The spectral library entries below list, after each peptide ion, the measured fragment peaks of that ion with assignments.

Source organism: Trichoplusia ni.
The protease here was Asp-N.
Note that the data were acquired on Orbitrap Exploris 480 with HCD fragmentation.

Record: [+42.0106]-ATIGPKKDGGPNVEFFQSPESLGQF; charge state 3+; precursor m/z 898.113
120.08	82	Imm-F
129.07	12	?
166.09	16	y1
169.06	36	?
173.13	25	int SL-CO
185.09	22	int SP
186.09	100	int GQ
188.14	14	?
199.11	17	int PE-CO
201.12	32	int SL
215.10	53	b2
227.10	46	int PE
231.11	20	?
276.13	76	y2-H2O
277.12	79	y2-NH3
282.18	16	?
283.18	13	int GPK
294.15	21	y2
296.12	72	int SPE-H2O
299.17	13	int LGQ
300.19	34	a3
310.18	39	b3-H2O
314.13	52	int SPE
317.11	16	?
328.19	37	b3
334.14	36	y3-NH3
351.17	16	y3
383.16	23	?
385.21	39	b4
427.22	11	int PESL
589.81	16	b12^2
612.30	24	int PESLGQ
625.35	12	?
639.34	14	b13^2
703.87	22	b14^2
763.91	12	?
769.40	13	?
777.39	62	?
777.90	35	?
836.94	14	?
842.94	12	?
850.94	18	b16^2
851.44	29	b16^2+i
853.49	15	b8
859.45	22	?
886.45	16	?
914.97	41	b17^2
949.48	35	b18-H2O^2
949.97	52	b18-NH3^2
951.48	13	?
956.99	13	?
958.48	61	b18^2
1071.54	19	b20^2
1072.23	11	?
1106.04	14	y20^2
1106.55	31	b21-NH3^2
1115.06	13	b21^2
1277.69	18	b13
1406.74	12	b14
1501.74	12	?
1553.78	16	?
1589.78	17	?
1700.87	13	b16
2362.23	12	?
Match probability: 99%